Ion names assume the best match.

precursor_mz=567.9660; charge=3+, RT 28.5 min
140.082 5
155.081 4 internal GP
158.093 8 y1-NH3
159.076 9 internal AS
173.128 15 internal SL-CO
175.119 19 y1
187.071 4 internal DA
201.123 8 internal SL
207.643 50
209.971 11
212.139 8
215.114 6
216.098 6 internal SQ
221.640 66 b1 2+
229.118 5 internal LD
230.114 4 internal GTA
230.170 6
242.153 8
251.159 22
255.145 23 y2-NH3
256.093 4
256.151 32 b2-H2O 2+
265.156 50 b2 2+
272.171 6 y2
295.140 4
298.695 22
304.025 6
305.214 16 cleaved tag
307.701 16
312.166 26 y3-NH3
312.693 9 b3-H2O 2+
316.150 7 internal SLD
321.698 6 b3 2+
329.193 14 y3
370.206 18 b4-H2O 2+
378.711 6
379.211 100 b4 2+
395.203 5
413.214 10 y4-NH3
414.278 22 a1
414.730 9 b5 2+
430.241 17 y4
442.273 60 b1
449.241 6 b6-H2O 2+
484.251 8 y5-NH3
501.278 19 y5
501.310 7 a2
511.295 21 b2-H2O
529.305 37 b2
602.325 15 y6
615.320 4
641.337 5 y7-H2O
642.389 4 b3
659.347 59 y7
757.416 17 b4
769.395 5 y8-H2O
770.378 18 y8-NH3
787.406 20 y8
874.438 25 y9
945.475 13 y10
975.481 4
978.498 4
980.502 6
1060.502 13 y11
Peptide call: [+304.2071]-HSLDASQGTATGPR
Chance of being right: 99%
Runners-up: nothing close
Elemental formula: C64[13C]7H117N21[15N]2O25
Precursor mass error: -0.3 ppm
Share of listed intensity explained: 81%
Bond coverage: 13 of 13
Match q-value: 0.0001
Stretches of unproven order: none

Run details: The origin of the sample is Rattus norvegicus. The proteins had been digested by trypsin. Run on Q Exactive HF, fragmented with HCD.